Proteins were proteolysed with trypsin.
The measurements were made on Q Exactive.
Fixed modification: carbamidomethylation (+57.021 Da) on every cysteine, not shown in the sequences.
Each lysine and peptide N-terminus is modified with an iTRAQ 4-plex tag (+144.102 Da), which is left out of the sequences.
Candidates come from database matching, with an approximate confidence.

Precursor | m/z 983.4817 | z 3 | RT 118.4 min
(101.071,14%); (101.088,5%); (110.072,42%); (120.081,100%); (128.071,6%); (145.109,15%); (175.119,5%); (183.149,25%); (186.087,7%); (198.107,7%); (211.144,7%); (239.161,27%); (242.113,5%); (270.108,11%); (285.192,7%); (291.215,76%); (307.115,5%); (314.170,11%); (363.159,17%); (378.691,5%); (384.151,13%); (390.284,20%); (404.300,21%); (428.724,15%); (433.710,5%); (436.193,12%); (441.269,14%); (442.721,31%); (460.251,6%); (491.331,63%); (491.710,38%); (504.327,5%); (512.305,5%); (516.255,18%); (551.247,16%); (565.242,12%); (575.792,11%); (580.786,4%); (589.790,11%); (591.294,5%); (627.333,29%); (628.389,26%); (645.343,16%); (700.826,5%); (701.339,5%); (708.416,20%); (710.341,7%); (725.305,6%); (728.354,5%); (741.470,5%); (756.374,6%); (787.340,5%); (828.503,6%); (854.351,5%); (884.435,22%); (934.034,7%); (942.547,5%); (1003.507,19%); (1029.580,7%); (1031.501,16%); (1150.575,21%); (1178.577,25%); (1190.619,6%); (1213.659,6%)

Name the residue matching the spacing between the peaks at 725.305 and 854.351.
For a gap of 129.046, the match is glutamate (E), with residue mass 129.043.

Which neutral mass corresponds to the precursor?
2947.423 Da = 3 × (m/z − 1.00728).

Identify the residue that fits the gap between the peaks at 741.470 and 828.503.
Spacing 87.033 -> serine (S), residue mass 87.032.

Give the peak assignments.
291.215 = y1 +K, 404.300 = y2 +I, 491.331 = y3 +S, 628.389 = y4 +H, 741.470 = y5 +L, 828.503 = y6 +S, 942.547 = y7 +N, 1029.580 = y8 +S, 725.305 = b5, 363.159 = b5++, 854.351 = b6 +E, 491.710 = b7++ +Q, 565.242 = b8++ +F, 1213.659 = y10-CH4SO, 441.269 = b3-H3PO4, 512.305 = b4-H3PO4, 627.333 = b5-H3PO4, 314.170 = b5-H3PO4++, 756.374 = b6-H3PO4, 378.691 = b6-H3PO4++, 884.435 = b7-H3PO4, 442.721 = b7-H3PO4++, 1031.501 = b8-H3PO4, 516.255 = b8-H3PO4++, 1178.577 = b9-H3PO4, 589.790 = b9-H3PO4++, 183.149 = PL-CO internal, 186.087 = GQ internal, 211.144 = PL internal, 101.071 = Imm-Q, 110.072 = Imm-H, 120.081 = Imm-F, 145.109 = intact tag

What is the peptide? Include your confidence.
RAS[Phospho]ADEQFFPLGQTM[Oxidation]SNSLHSIK
Conf.: very strong, 99%
Also possible: -

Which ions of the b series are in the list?
b5, b6, b7 and b8.